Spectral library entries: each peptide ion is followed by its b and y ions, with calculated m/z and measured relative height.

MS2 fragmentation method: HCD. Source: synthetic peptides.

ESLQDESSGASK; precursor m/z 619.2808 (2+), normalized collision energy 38
147.113 38 y_1
217.082 30 b_2
234.145 46 y_2
305.182 24 y_3
330.166 7 b_3
362.203 40 y_4
449.235 39 y_5
536.267 60 y_6
665.310 38 y_7
780.337 100 y_8
908.396 38 y_9
1021.480 15 y_10

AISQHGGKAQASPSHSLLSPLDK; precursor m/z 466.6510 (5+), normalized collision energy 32
147.113 66 y_1
185.128 38 b_2
236.642 7 y_4²⁺
262.140 82 y_2
375.224 15 y_3
472.277 100 y_4
486.580 19 b_15³⁺
505.287 25 y_9²⁺
515.590 9 b_16³⁺
537.278 44 b_5
553.285 19 b_17³⁺
559.309 73 y_5
560.309 21 y_16³⁺
590.980 10 b_18³⁺
597.330 25 y_11²⁺
598.323 27 y_18³⁺
617.320 5 b_13²⁺
640.846 15 y_12²⁺
644.010 71 y_19³⁺
652.341 9 b_20³⁺
672.393 57 y_6
676.364 14 y_13²⁺
715.706 7 y_21³⁺
729.366 6 b_15²⁺
775.912 9 y_15²⁺
785.477 29 y_7
872.509 49 y_8
896.981 5 y_18²⁺
1096.600 4 y_10
1193.652 6 y_11

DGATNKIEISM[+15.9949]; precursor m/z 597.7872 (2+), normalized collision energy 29
166.053 57 y_1
173.056 17 b_2
244.093 14 b_3
253.085 100 y_2
345.140 6 b_4
366.169 13 y_3
415.206 2 b_8²⁺
459.183 3 b_5
471.748 1 b_9²⁺
476.244 2 y_8²⁺
495.212 3 y_4
511.763 1 y_9²⁺
515.264 3 b_10²⁺
587.278 6 b_6
608.296 4 y_5
700.362 12 b_7
736.391 5 y_6
829.405 25 b_8
850.434 13 y_7
942.489 30 b_9
951.482 15 y_8
1022.519 2 y_9
1029.521 9 b_10

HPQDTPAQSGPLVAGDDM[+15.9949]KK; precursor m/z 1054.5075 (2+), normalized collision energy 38
147.113 4 y_1
235.119 100 b_2
275.208 13 y_2
422.243 18 y_3
478.204 11 b_4
537.270 11 y_4
579.252 5 b_5
709.319 13 y_6
780.356 17 y_7
875.401 5 b_8
879.424 3 y_8
1019.454 9 b_10
1146.582 4 y_11
1233.614 5 y_12
1328.659 4 b_13

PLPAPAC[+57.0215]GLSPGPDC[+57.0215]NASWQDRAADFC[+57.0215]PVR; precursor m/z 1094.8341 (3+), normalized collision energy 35
175.119 22 y_1
211.144 48 b_2
308.197 12 b_3
371.240 11 y_3
379.234 8 b_4
546.274 12 y_9²⁺
678.339 79 y_5
793.366 8 y_6
804.373 5 y_13²⁺
839.891 5 y_14²⁺
896.913 5 y_15²⁺
935.440 8 y_8
976.928 47 y_16²⁺
1082.968 11 y_18²⁺
1091.542 13 y_9
1111.479 12 y_19²⁺
1160.005 100 y_20²⁺
1203.521 34 y_21²⁺
1260.063 6 y_22²⁺
1288.574 22 y_23²⁺
1368.589 18 y_24²⁺
1452.634 33 y_26²⁺
1536.679 17 y_28²⁺

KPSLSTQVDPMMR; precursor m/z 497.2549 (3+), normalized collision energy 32
175.119 6 y_1
226.155 4 b_2
267.630 21 y_4²⁺
306.159 4 y_2
313.187 2 b_3
325.143 3 y_5²⁺
371.708 2 b_7²⁺
426.271 5 b_4
437.200 9 y_3
513.303 8 b_5
534.253 100 y_4
614.351 11 b_6
649.280 20 y_5
742.409 29 b_7
748.348 12 y_6
841.478 3 b_8
876.407 1 y_7
956.505 3 b_9

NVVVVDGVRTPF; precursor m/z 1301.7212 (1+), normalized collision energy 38
214.119 45 b_2
263.139 31 y_2
313.187 73 b_3
412.255 29 b_4
676.378 100 y_6
938.542 11 b_9